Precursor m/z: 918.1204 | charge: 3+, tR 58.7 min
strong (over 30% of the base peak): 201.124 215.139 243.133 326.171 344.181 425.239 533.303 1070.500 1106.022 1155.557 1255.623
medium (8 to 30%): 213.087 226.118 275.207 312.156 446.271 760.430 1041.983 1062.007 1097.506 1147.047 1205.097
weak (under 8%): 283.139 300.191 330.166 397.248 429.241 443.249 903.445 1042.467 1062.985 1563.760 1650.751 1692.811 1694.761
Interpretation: IETVVAGNYLEMEREEENISGNKK
Match probability: 99%
Chemical formula: C116H190N32O43S | Monoisotopic mass: 2751.3385 Da | Error: +0.3 ppm | Intensity explained: 90% | Backbone bonds with an ion: 12 of 23 | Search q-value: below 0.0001 | Source protein: Auxin transporter-like protein 3 (LAX3, Q9CA25) | Protein's organism: Arabidopsis thaliana | Stretches of unproven order: I1-E2, N8-Y9, L10-E11, M12-E17, N18-I19, G21-N22
Fragment matches: 243.13 b2+; 1106.02 y19++; 326.17 b3-H2O+; 1155.56 y20++; 215.14 a2+; 1070.50 y18++; 344.18 b3+; 533.30 y5+; 425.24 b4-H2O+; 201.12 int(TV); 1255.62 y22++; 1097.51 y19-NH3++; 446.27 y4+; 1147.05 y20-NH3++; 275.21 y2+; 312.16 int(ETV-H2O); 1041.98 y17++; 1205.10 y21++; 760.43 y7+; 429.24 y4-NH3+; 443.25 b4+; 1563.76 y13+; 300.19 int(TVV); 903.45 y15++; 330.17 int(ETV)

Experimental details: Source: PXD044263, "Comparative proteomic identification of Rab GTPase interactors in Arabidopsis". The material is from Arabidopsis thaliana. The sample: strain: Col-0; material: roots; treatment: naphthyl acetic acid; dose: 5 µM; time: 3 days after treatment (17 days growth); medium: 0.3x Murashige and Skoog, 1% sucrose, liquid; extract: anti-GFP co-immunoprecipitation of crosslinked microsomes. For digestion, trypsin was used. Instrument: Q Exactive.